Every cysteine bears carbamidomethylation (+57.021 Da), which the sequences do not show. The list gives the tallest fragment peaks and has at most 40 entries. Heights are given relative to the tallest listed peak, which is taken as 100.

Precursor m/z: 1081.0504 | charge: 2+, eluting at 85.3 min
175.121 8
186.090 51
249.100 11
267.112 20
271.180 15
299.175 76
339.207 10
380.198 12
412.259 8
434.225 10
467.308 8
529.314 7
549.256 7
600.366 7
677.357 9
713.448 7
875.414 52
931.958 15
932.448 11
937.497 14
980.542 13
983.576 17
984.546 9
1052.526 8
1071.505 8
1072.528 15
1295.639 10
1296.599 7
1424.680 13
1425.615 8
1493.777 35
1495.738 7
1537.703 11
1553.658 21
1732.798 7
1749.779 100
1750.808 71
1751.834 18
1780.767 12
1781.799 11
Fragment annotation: 175.121 is y1, 434.225 is y3, 549.256 is y4, 677.357 is y5, 937.497 is y7, 1052.526 is y8, 1295.639 is y10, 1424.680 is y11, 875.414 is y14(2+), 931.958 is y15(2+), 186.090 is b2, 299.175 is b3, 412.259 is b4, 1732.798 is y14-NH3, 271.180 is a3, 1072.528 is parent-NH3(2+)
Candidate: ANILPDIENEDFIKDCVR, 90%
Modified residues: only the fixed ones | Elemental formula: C93H149N25O32S | Theoretical neutral mass: 2160.0521 Da | Mass error: +15.8 ppm | Explained intensity: 42% | Bond coverage: 11 of 17 | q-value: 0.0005 | Source protein: Glioma pathogenesis-related protein 1 (GLIPR1, P48060) | Precursor neutral mass: 2160.086 Da | Cleavage: one end was not made by the enzyme

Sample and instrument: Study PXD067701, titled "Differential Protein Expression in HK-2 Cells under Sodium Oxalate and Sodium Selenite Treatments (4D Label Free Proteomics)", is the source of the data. This one is from Homo sapiens. Sample conditions: strain: HK-2; material: cells. Protease for the digest: trypsin. Mass spectrometer Q Exactive, fragmentation HCD.